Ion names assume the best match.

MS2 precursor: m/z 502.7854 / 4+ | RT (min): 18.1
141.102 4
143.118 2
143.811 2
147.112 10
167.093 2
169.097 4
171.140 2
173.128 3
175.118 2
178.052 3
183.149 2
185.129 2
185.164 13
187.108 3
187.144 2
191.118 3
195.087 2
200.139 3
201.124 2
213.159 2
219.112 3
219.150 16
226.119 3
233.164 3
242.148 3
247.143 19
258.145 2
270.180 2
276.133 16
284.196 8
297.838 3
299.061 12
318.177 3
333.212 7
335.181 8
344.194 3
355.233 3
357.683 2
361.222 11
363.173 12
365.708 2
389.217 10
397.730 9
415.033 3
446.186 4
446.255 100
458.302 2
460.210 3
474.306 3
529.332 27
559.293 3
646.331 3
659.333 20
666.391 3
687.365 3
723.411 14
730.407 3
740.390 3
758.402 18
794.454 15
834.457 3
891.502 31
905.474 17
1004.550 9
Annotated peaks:
y1 +K	147.11
y3 +SV	333.21
y5 +PV	529.33
y6 +H	666.39
y7 +G	723.41
y8 +A	794.45
y8²⁺	397.73
y9 +P	891.50
y9²⁺	446.26
y9³⁺	297.84
b2 +AK	200.14
b7	659.33
b8 +V	758.40
b9 +F	905.47
y8-NH3²⁺	389.22
a8	730.41
internal-PA-CO	141.10
internal-GH-CO	167.09
internal-PA	169.10
internal-LS-CO	173.13
internal-VI-CO	185.16
internal-VS	187.11
internal-GH	195.09
internal-LS	201.12
internal-VI	213.16
internal-VF-CO	219.15
internal-PAG	226.12
internal-VF	247.14
internal-PAGHPV	559.29
Hits:
1. AKLSSGDVFVIPAGHPVSVK - 99%
Formula: C92H150N24O26
Theoretical neutral mass: 2007.1153 Da
Matched intensity: 71%
Cleavages seen: 11 of 19
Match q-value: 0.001
Measured neutral mass: 2007.112 Da
Order not fixed by the main ion series: A1-K2, L3-D7, V10-I11, P16-V17, S18-V19

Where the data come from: Cleavage enzyme: trypsin. The spectra come from Q Exactive HF, and fragmentation was by HCD.